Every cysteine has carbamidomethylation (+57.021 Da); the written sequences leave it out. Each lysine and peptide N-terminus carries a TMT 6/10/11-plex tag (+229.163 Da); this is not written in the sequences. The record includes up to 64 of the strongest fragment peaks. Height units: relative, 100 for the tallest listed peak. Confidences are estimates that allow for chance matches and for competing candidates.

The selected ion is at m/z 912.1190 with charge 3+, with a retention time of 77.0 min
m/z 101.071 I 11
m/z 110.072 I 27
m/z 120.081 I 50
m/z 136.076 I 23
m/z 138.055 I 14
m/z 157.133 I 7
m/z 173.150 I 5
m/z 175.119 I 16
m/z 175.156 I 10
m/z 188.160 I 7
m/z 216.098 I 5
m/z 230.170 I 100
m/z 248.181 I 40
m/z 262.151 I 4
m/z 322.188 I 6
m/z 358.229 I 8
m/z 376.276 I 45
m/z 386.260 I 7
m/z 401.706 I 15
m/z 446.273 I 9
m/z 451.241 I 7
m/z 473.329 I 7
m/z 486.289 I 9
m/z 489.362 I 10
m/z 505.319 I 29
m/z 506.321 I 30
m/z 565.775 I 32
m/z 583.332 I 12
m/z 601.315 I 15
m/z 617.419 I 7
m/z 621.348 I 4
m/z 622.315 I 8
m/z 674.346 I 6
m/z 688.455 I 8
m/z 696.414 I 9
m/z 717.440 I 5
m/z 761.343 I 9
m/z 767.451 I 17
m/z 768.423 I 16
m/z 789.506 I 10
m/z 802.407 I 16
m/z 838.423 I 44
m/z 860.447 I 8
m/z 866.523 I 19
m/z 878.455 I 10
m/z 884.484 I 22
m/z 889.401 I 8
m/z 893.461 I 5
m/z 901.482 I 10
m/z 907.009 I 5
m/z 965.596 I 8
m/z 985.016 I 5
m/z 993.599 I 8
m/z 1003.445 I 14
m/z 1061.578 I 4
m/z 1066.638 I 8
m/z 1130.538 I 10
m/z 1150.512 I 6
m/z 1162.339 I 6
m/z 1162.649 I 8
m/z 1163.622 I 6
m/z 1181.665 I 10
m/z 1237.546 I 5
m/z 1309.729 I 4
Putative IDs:
#1 QQN[+0.9840]CQGGFSSTQDTVVALHALSR | very strong, 98%
PTMs: deamidation on N3 | Monoisotopic mass: 2733.3343 Da | Cleavages seen: 19 of 22 | Protein's organism: Bos taurus | Measured neutral mass: 2733.335 Da
What each peak is: 230.17 -> tag ion, 120.08 -> imm(F), 110.07 -> imm(H), 866.52 -> y8+, 767.45 -> y7+, 175.12 -> y1+, 601.32 -> b3+, 1003.45 -> b7+, 583.33 -> y5+, 101.07 -> imm(Q), 1181.67 -> y11+, 696.41 -> y6+, 446.27 -> y4+, 761.34 -> b4+, 486.29 -> b2+, 358.23 -> b1+, 1066.64 -> y10+, 965.60 -> y9+, 889.40 -> b5+, 1150.51 -> b8+, 322.19 -> internal ALH, 1237.55 -> b9+, 1309.73 -> y12+, 262.15 -> y2+

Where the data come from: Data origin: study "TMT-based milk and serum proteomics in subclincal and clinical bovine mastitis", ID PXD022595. Sample: Bos taurus. Experimental condition: material: serum. Digestion protease: trypsin. Tandem mass spectra were obtained on Q Exactive.